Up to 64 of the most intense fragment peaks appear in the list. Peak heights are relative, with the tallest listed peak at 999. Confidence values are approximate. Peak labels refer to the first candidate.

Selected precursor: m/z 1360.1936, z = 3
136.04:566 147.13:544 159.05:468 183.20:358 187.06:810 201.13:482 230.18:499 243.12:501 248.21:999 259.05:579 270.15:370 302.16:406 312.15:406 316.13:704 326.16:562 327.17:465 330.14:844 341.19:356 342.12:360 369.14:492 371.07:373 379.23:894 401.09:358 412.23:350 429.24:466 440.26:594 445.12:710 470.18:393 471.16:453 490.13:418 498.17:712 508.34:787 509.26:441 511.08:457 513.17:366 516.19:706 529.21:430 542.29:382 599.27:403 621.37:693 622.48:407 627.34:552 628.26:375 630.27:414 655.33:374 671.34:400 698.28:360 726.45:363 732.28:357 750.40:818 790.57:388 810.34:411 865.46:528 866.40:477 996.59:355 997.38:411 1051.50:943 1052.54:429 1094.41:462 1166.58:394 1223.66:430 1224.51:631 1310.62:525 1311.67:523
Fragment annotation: none made
Assignment: no reliable match
Neutral mass: 4077.559 Da

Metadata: Organism of origin: Mus musculus. Run on Orbitrap Fusion Lumos. Fragment m/z values are accurate only to about 0.5.